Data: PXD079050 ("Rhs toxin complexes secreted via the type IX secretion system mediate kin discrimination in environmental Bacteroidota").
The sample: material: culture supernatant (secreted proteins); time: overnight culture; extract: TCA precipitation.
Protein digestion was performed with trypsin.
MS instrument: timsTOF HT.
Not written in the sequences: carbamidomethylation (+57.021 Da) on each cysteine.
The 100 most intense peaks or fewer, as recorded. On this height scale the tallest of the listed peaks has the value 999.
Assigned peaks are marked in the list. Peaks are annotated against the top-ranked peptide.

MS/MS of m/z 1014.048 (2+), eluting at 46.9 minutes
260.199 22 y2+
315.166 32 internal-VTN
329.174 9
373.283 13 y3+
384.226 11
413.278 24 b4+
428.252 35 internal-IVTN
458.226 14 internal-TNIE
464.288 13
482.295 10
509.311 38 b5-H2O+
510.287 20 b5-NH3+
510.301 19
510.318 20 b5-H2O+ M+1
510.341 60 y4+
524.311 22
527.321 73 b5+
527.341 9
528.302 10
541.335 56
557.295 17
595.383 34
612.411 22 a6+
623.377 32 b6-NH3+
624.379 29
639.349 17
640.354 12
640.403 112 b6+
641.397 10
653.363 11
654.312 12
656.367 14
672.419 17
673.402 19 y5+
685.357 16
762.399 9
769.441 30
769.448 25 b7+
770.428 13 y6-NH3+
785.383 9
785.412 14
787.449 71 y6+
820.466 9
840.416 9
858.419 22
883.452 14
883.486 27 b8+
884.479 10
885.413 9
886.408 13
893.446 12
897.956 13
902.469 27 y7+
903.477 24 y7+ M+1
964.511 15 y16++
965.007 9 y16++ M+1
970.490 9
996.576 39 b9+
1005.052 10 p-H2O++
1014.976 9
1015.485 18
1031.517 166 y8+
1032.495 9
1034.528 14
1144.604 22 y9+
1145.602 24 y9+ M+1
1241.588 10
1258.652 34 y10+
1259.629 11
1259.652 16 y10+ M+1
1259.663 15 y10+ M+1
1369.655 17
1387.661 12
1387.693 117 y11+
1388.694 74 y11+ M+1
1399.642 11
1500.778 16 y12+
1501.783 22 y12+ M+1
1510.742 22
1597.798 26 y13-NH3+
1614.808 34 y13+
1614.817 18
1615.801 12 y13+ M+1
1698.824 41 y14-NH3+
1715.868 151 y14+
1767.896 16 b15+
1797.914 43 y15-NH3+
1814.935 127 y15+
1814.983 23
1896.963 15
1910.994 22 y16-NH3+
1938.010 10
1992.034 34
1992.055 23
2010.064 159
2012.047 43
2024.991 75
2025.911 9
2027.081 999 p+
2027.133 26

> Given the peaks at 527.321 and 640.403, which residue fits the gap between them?
Gap 113.082: leucine or isoleucine (L/I), residue mass 113.084.

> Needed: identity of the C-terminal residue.
K, that is, lysine.

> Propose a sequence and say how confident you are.
VIVTNIENIEDNYHLLK
How sure: almost certain

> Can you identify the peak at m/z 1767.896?
The annotation at m/z 1767.896 is b15+, which stands for the first 15 residues (VIVTNIENIEDNYHL), charge 1+.

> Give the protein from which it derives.
Cobalamin-binding protein (D1632_14060, A0A3M7L7I1), residues 84 to 100.

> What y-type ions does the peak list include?
y2, y3, y4, y5, y6, y7, y8, y9, y10, y11, y12, y13, y14, y15 and y16.

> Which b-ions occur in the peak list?
b4, b5, b6, b7, b8, b9 and b15.